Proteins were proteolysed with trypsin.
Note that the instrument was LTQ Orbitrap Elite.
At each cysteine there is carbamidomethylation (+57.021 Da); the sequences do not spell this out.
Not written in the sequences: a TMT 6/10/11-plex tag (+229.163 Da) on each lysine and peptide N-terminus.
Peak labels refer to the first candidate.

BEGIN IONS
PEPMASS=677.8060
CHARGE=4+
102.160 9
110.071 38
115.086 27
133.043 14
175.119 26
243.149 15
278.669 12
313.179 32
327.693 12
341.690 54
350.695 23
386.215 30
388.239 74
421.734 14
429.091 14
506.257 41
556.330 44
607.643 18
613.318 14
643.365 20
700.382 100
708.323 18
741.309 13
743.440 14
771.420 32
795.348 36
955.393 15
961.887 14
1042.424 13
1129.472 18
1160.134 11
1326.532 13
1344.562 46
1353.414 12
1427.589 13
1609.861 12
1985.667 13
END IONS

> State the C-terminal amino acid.
R, arginine.

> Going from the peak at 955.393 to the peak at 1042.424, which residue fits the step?
Here the gap is 87.031, a match for serine (S) with its residue mass of 87.032.

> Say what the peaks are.
y1 = 175.119 | y4 = 506.257 | y6 = 708.323 | y7 = 795.348 | y8 = 955.393 | y9 = 1042.424 | y13++ = 741.309 | b2 = 388.239 | b4 = 556.330 | b5 = 643.365 | b6 = 700.382 | b7 = 771.420 | y12-H2O = 1326.532 | immonium H = 110.071 | immonium C(cam) = 133.043

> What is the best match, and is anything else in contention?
{"SAPASGAAAADQHSQSSCSSDTTER": "99%"}

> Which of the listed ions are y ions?
y1, y4, y6, y7, y8, y9 and y13.

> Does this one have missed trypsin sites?
Zero missed sites.